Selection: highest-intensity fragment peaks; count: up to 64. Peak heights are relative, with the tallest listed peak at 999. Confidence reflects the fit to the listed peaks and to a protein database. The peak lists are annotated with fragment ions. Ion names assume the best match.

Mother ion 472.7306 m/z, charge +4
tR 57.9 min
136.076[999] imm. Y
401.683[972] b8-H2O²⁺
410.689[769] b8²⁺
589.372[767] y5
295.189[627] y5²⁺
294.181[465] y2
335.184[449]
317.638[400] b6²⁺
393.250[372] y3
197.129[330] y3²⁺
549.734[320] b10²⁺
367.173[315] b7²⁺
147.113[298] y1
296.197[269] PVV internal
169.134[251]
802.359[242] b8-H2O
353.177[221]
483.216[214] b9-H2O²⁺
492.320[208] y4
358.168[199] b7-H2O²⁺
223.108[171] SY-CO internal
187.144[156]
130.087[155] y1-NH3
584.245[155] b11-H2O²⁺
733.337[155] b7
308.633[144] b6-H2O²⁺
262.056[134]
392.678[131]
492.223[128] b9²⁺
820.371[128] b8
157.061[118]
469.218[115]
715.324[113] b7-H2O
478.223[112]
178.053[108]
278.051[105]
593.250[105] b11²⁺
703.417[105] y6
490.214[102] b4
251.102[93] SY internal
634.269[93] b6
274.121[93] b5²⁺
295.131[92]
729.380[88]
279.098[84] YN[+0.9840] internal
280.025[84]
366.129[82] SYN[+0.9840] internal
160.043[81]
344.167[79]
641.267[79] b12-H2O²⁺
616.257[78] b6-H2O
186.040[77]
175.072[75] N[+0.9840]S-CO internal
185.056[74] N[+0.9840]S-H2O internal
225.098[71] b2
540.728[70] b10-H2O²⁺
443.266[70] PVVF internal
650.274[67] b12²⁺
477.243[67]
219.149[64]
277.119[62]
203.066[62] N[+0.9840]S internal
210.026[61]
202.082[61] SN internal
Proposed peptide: HSQHGSVSYN[+0.9840]SNPVVFK (confidence 0.98)
PTMs: deamidation on N10
Formula: C83H122N24O27
Share of listed intensity explained: 80%
Backbone bonds with an ion: 14 of 16
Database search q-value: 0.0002
Taxon: Homo sapiens

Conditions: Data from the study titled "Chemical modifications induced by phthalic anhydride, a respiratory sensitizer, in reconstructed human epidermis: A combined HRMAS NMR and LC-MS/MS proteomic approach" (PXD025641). The sample is from Homo sapiens. Conditions of this sample: material: reconstructed human epidermis. The digest was prepared with trypsin. MS used: Q Exactive HF.